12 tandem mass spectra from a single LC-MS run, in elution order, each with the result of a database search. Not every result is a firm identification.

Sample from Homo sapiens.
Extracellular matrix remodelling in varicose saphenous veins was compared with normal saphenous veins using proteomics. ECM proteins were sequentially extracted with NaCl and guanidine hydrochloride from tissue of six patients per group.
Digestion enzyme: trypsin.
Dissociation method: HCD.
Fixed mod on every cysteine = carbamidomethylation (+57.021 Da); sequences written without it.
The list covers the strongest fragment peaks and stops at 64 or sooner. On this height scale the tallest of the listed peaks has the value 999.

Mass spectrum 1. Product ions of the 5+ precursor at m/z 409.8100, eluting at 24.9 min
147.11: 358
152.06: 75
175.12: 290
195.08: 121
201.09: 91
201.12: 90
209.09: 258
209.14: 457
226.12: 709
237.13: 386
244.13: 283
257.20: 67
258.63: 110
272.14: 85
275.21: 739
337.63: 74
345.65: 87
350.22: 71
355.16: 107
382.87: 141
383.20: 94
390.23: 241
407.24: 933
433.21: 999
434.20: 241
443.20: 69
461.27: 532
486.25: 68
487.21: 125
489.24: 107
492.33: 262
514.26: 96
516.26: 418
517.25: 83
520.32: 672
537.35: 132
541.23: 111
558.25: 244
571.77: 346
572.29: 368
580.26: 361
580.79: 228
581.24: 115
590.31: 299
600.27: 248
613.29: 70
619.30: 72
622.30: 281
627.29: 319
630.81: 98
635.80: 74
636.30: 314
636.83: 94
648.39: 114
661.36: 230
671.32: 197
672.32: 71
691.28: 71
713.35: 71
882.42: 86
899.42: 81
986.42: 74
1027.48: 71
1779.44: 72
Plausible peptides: {"LDKEN(deam)AIDRAEQAEADKK": "favoured", "LDKENAIDRAEQAEADKK as its M+1 isotope": "outside chance"}
Measured neutral mass: 2044.014 Da
Explained peaks for the first candidate: y2 = 275.21 | y4 = 461.27 | y1 = 147.11 | y5 = 590.31 | y11-NH3++ = 622.30 | y3 = 390.23 | y6 = 661.36 | y11++ = 630.81 | a2 = 201.12 | b8-H2O = 882.42 | b6 = 672.32 | b4 = 486.25 | y2-H2O = 257.20

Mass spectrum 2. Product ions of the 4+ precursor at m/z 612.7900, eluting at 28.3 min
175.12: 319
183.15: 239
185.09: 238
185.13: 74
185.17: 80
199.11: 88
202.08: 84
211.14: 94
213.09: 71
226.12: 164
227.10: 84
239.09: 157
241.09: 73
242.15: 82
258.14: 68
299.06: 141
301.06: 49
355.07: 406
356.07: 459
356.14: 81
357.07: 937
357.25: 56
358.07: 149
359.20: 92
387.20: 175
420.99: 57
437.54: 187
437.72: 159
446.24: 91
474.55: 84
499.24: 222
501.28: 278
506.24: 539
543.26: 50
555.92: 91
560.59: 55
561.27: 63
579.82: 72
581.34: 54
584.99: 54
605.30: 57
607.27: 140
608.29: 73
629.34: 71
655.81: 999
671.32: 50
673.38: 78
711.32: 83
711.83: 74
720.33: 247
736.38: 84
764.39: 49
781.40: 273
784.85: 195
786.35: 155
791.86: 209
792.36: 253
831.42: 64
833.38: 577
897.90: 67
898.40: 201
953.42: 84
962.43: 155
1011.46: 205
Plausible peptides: {"GGSPIIQEPEEPSEHREESSPR as its M+1 isotope": "probable", "GGSPIIQ(deam)EPEEPSEHREESSPR": "outside chance"}
Deamidation and a 13C precursor both add about 1 Da.
Share of listed intensity explained: 35% | Organism: Homo sapiens | Measured neutral mass: 2447.131 Da (M+1 peak)
Explained peaks for the first candidate: y11++ = 655.81 | y14++ = 833.38 | y1 = 175.12 | y12++ = 720.33 | y8++ = 499.24 | y15++ isotope = 898.40 | y13++ = 784.85 | y11+++ = 437.54 | y10++ = 607.27 | y3 = 359.20 | y14+++ = 555.92 | y4 = 446.24 | b3 = 202.08 | y16-NH3++ = 953.42 | y12-H2O++ = 711.32 | int(EPE) = 356.14 | y15++ = 897.90 | b8-H2O = 764.39

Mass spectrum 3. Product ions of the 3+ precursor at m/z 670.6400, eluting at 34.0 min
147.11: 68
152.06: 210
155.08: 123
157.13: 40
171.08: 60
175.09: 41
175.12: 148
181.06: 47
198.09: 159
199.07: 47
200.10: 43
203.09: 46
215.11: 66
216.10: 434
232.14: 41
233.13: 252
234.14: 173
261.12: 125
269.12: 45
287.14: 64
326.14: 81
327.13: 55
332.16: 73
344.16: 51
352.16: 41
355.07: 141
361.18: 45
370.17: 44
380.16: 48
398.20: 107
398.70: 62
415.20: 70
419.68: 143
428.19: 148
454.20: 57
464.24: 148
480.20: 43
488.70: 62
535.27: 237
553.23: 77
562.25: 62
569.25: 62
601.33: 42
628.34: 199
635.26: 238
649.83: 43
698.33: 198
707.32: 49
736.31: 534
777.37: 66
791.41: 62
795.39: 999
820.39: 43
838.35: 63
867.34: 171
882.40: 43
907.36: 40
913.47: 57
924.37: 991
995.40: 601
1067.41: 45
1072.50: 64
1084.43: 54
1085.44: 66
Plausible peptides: {"(carb)-MATHQKDCSLPYATESK": "probable", "MATHQK(carb)DCSLPYATESK": "outside chance"}
Too few site-determining ions to place the modification firmly.
Share of listed intensity explained: 29% | Organism: Homo sapiens | Measured neutral mass: 2008.898 Da
Explained peaks for the first candidate: y7 = 795.39 | y5 = 535.27 | y6 = 698.33 | y2 = 234.14 | y4 = 464.24 | b7++ = 428.19 | b7-NH3++ = 419.68 | int(PYA) = 332.16 | y1 = 147.11 | y7-H2O = 777.37 | b9-H2O isotope = 1085.44 | b7-NH3 = 838.35 | int(PYATE) = 562.25 | b9-H2O = 1084.43

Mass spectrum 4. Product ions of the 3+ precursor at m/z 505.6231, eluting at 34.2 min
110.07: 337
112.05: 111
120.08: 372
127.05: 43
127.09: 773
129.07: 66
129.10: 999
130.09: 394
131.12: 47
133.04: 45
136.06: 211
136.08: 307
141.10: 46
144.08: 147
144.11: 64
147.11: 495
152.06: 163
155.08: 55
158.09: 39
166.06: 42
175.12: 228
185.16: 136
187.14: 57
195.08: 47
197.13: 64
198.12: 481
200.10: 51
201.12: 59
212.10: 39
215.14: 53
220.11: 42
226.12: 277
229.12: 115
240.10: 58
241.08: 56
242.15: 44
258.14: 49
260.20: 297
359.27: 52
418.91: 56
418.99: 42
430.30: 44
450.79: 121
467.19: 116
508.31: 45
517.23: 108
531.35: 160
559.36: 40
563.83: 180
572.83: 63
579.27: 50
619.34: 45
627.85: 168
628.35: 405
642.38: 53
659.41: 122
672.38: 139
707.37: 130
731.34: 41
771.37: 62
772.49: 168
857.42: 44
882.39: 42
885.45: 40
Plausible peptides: {"(carb)-KAQEDKLQTAVLK": "secure"}
Share of listed intensity explained: 45% | Organism: Homo sapiens | Measured neutral mass: 1513.847 Da
Explained peaks: y1-H2O = 129.10 | y1 = 147.11 | y11-NH3++ = 628.35 | y1-NH3 = 130.09 | y2 = 260.20 | b2-NH3 = 226.12 | y10-H2O++ = 563.83 | y11-H2O++ = 627.85 | y7 = 772.49 | y5 = 531.35 | y12++ = 672.38 | y6 = 659.41 | y8++ = 450.79 | a1 = 144.11 | y10++ = 572.83 | y6-NH3 = 642.38 | y3 = 359.27 | y9++ = 508.31 | y4 = 430.30

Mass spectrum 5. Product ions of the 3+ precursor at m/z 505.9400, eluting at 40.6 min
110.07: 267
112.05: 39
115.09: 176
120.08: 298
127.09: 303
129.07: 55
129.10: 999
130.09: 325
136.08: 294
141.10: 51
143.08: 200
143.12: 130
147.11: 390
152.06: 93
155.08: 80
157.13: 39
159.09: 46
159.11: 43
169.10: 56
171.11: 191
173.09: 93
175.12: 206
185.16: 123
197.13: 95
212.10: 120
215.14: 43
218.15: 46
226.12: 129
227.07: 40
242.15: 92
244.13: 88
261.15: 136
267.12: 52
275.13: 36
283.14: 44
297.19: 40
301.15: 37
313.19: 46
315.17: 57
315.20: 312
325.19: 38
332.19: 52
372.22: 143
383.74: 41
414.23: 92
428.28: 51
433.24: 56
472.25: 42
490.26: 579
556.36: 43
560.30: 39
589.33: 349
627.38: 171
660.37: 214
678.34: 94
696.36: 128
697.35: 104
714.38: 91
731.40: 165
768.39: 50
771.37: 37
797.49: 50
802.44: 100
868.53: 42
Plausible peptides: {"LGATAEK(carb)AAAVGTANK": "probable"}
Share of listed intensity explained: 48% | Organism: Homo sapiens | Measured neutral mass: 1514.798 Da
Explained peaks: y1-H2O = 129.10 | y5 = 490.26 | y1 = 147.11 | y6 = 589.33 | y1-NH3 = 130.09 | b2 = 171.11 | y8 = 731.40 | y2 = 261.15 | a2 = 143.12 | b7-NH3 = 697.35 | y9 = 802.44 | b5 = 414.23 | b3 = 242.15 | b7 = 714.38 | y2-NH3 = 244.13 | y3-NH3 = 315.17 | y4 = 433.24 | y3 = 332.19 | b8-NH3 = 768.39 | int(AAAV) = 313.19 | y5-H2O = 472.25 | b4-H2O = 325.19 | int(GATA) = 301.15

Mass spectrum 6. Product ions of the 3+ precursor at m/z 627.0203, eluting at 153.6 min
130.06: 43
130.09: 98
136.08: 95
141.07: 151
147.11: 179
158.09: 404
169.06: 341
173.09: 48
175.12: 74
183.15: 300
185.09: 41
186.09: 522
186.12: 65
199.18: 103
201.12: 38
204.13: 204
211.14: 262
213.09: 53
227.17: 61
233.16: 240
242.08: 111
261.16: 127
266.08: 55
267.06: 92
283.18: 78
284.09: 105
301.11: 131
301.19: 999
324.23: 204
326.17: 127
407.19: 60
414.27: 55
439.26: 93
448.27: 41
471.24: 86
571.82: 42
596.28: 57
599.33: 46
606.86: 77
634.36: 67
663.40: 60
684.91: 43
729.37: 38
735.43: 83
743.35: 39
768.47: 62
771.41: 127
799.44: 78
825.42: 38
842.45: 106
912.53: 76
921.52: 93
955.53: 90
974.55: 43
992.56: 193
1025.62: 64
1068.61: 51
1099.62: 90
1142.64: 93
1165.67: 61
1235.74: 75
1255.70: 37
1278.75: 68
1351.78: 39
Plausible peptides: {"NADPILISLK(carb)HGYIPGK": "favoured", "(carb)-NADPILISLKHGYIPGK": "outside chance"}
Too few site-determining ions to place the modification firmly.
Organism: Homo sapiens | Measured neutral mass: 1878.039 Da
Explained peaks for the first candidate: y3 = 301.19 | b2 = 186.09 | a2 = 158.09 | b2-NH3 = 169.06 | int(PI-CO) = 183.15 | int(PI) = 211.14 | y2 = 204.13 | int(PIL) = 324.23 | y1 = 147.11 | b3 = 301.11 | y7 = 771.41 | int(DPI) = 326.17 | b3-NH3 = 284.09 | int(IL-CO) = 199.18 | y1-NH3 = 130.09 | imm(Y) = 136.08 | int(DPIL) = 439.26 | y10 = 1142.64 | int(HGYI) = 471.24 | y3-H2O = 283.18 | y6 = 634.36 | y2-H2O = 186.12 | int(IL) = 227.17 | y4 = 414.27 | int(DP) = 213.09 | y12++ = 684.91 | y10++ = 571.82 | int(DP-CO) = 185.09 | y12-NH3 = 1351.78 | int(IS) = 201.12

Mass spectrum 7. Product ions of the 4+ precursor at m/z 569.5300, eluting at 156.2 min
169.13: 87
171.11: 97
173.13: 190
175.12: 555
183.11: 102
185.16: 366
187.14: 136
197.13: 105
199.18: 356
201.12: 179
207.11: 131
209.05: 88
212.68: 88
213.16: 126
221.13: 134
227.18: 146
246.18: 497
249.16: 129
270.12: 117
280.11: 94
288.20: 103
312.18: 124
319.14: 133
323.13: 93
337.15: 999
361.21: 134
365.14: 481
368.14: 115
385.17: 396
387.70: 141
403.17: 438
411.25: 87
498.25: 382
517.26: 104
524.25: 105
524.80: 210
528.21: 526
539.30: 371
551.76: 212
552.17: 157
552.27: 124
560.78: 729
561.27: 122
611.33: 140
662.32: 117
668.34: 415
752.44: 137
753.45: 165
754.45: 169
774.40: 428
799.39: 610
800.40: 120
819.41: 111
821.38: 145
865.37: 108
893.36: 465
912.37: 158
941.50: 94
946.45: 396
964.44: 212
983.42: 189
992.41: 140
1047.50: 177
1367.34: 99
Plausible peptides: {"EWENNKEALLTFMEQVHR as its M+1 isotope": "probable"}
Share of listed intensity explained: 22% | Organism: Homo sapiens | Measured neutral mass: 2274.091 Da (M+1 peak)
Explained peaks: y6 = 799.39 | y1 = 175.12 | y5 = 668.34 | y7 = 946.45 | y4 = 539.30 | b8-H2O = 983.42 | y8 = 1047.50 | b7-H2O = 912.37 | y2 = 312.18 | y8++ = 524.25 | y3 = 411.25

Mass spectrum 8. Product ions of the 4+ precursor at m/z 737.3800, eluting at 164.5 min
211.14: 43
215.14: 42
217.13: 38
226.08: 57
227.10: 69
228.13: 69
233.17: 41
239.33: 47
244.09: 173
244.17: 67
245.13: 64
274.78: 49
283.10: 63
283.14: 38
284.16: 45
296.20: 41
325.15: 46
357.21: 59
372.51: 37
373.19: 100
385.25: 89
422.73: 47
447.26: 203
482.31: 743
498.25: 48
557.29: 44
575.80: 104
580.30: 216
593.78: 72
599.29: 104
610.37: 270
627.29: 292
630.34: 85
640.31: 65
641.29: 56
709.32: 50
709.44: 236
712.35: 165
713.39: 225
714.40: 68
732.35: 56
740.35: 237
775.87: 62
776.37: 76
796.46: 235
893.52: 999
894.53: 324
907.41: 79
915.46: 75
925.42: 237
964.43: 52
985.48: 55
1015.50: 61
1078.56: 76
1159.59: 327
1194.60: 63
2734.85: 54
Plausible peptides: {"FGGEHVPNSPFQVTALAGDQPSVQPPLR as its M+1 isotope": "probable"}
Share of listed intensity explained: 59% | Organism: Homo sapiens | Measured neutral mass: 2945.491 Da (M+1 peak)
Explained peaks: y8 = 893.52 | y4 = 482.31 | b6 = 627.29 | y5 = 610.37 | b14-H2O++ = 740.35 | b9 = 925.42 | y6 = 709.44 | y7 = 796.46 | y8++ = 447.26 | int(DQ) = 244.09 | a6 = 599.29 | int(PFQ) = 373.19 | y3 = 385.25 | b9-H2O = 907.41 | b15-NH3++ = 776.37 | int(QV) = 228.13 | int(PF) = 245.13 | b15-H2O++ = 775.87 | int(PSV) = 284.16 | int(PL) = 211.14 | int(PF-CO) = 217.13

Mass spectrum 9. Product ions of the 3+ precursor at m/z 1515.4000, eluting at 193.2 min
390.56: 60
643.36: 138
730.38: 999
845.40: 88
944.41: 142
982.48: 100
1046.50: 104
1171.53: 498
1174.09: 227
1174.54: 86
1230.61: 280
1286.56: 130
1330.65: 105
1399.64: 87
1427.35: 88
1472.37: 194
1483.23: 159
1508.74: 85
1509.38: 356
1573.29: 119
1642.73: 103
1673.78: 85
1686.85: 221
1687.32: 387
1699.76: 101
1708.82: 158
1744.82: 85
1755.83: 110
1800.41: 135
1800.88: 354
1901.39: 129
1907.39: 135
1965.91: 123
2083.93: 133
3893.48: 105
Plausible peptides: {"KHEAFESDLAAHQDRVEQIAAIAQELNELDYYDSPSVNAR as its M+1 isotope": "uncertain", "KHEAFESDLAAHQDRVEQIAAIAQ(deam)ELNELDYYDSPSVNAR": "outside chance"}
Organism: Homo sapiens | Measured neutral mass: 4543.178 Da (M+1 peak)
Explained peaks for the first candidate: y7 = 730.38 | y10 = 1171.53 | parent-NH3+++ = 1509.38 | b22++ = 1230.61 | b21++ = 1174.09 | b30++ = 1686.85 | b8 = 944.41 | y6 = 643.36 | y32++ = 1800.41 | b33++ = 1907.39 | y18 = 2083.93 | y11 = 1286.56 | y34++ = 1901.39 | y35++ = 1965.91 | y15 = 1755.83 | b18++ = 1046.50 | y14 = 1642.73 | b17++ = 982.48 | y8 = 845.40 | y12 = 1399.64

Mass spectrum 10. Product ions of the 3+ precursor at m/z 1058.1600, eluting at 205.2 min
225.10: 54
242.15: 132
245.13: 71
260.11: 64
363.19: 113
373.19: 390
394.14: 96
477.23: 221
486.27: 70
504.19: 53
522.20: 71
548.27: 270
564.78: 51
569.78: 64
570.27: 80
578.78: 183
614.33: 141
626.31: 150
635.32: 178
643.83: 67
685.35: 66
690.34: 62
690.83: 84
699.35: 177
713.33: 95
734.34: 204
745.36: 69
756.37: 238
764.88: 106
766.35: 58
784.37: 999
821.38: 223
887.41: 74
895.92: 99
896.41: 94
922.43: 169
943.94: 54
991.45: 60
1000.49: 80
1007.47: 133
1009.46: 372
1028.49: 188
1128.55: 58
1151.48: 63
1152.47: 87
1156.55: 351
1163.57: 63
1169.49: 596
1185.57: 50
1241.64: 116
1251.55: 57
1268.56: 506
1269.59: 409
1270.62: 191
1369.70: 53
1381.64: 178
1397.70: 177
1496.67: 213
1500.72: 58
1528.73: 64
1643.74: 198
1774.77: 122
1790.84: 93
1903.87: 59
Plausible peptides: {"SRGPGGNSAPFQLQMFDIVCSTSWANTDK as its M+1 isotope": "probable"}
Share of listed intensity explained: 85% | Organism: Homo sapiens | Measured neutral mass: 3171.458 Da (M+1 peak)
Explained peaks: b9 = 784.37 | y10 = 1169.49 | y11 = 1268.56 | int(PFQ) = 373.19 | y9 = 1009.46 | b12 = 1156.55 | y5 = 548.27 | a9 = 756.37 | y7 = 821.38 | y4 = 477.23 | y13 = 1496.67 | y6 = 734.34 | y14 = 1643.74 | b11 = 1028.49 | b12++ = 578.78 | b13++ = 635.32 | y12 = 1381.64 | b14++ = 699.35 | b14 = 1397.70 | y8 = 922.43 | b7 = 626.31 | int(PFQLQ) = 614.33 | int(QL) = 242.15 | y15 = 1774.77 | y3 = 363.19 | b15++ = 764.88 | b17++ = 895.92 | int(MFD) = 394.14 | b8 = 713.33 | b17 = 1790.84 | y10-NH3 = 1152.47 | b14-NH3++ = 690.83 | b12-NH3++ = 570.27 | a11 = 1000.49 | b17-NH3++ = 887.41 | int(QMFD) = 522.20 | int(PF) = 245.13 | int(PFQL) = 486.27 | b15 = 1528.73 | b12-H2O++ = 569.78 | int(QM) = 260.11 | y10-H2O = 1151.48 | b14-H2O++ = 690.34 | y9-H2O = 991.45 | a12 = 1128.55 | b9-H2O = 766.35 | y11-NH3 = 1251.55 | b18-NH3++ = 943.94 | a14 = 1369.70

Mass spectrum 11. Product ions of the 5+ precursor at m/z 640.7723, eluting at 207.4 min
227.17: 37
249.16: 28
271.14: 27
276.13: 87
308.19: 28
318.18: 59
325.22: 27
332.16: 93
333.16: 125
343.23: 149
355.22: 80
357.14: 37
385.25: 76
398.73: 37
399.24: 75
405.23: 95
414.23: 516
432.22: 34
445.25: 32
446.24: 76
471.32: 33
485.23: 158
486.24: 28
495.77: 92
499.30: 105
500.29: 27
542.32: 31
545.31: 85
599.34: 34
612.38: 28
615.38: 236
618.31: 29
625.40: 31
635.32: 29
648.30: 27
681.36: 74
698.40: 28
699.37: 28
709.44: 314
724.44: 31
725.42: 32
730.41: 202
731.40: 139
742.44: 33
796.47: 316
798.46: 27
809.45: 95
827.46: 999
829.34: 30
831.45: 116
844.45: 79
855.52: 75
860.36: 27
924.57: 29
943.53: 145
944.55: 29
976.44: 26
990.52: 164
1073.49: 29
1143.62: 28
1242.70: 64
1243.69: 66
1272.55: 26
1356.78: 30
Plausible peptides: {"LGFQVWLKNGVILSKLVNSLYPDGSKPVK": "probable"}
Share of listed intensity explained: 61% | Organism: Homo sapiens | Measured neutral mass: 3198.825 Da
Explained peaks: y8 = 827.46 | y8++ = 414.23 | y6 = 615.38 | y7 = 730.41 | y9 = 990.52 | int(PDGSK) = 485.23 | y3 = 343.23 | b6 = 731.40 | int(GFQ) = 333.16 | y8-H2O = 809.45 | y8-H2O++ = 405.23 | y9++ = 495.77 | int(FQ) = 276.13 | b5 = 545.31 | b4 = 446.24 | int(VWL) = 399.24 | b11 = 1242.70 | b3 = 318.18 | int(PDGS) = 357.14 | int(IL) = 227.17 | int(GFQV) = 432.22 | y4 = 471.32 | b10 = 1143.62 | y6++ = 308.19 | y3-H2O = 325.22 | int(NGV) = 271.14

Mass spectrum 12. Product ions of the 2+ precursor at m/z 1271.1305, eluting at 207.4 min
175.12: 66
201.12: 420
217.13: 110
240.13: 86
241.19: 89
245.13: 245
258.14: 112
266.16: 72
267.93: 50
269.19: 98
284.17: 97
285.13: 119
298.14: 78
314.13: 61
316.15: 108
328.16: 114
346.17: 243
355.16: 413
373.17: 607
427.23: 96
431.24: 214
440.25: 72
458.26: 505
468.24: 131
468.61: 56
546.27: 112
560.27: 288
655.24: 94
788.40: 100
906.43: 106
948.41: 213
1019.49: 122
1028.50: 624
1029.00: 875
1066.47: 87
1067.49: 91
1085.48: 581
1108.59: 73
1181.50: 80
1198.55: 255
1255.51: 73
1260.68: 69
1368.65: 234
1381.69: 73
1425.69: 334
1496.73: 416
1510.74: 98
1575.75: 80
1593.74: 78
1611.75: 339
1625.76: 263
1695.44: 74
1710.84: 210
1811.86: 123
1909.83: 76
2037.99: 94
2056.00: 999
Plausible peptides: {"SLDGIPFTVDAGGLIHCIEDFHK": "secure"}
Share of listed intensity explained: 79% | Organism: Homo sapiens | Measured neutral mass: 2540.246 Da
Explained peaks: y18 = 2056.00 | y18++ isotope = 1029.00 | y18++ = 1028.50 | b4 = 373.17 | y8 = 1085.48 | b2 = 201.12 | y13 = 1496.73 | b4-H2O = 355.16 | y14 = 1611.75 | y12 = 1425.69 | int(PFTVD) = 560.27 | y9 = 1198.55 | int(PF) = 245.13 | int(PFT) = 346.17 | y11 = 1368.65 | y3 = 431.24 | y7 = 948.41 | y15 = 1710.84 | b5-H2O = 468.24 | y16 = 1811.86 | y18-H2O++ = 1019.49 | int(FH) = 285.13 | int(PFT-H2O) = 328.16 | y4 = 546.27 | int(PF-CO) = 217.13 | b3 = 316.15 | y16++ = 906.43 | y6 = 788.40 | y2 = 284.17 | y18-H2O = 2037.99 | y8-H2O = 1067.49 | b3-H2O = 298.14 | y14-H2O = 1593.74 | y2-H2O = 266.16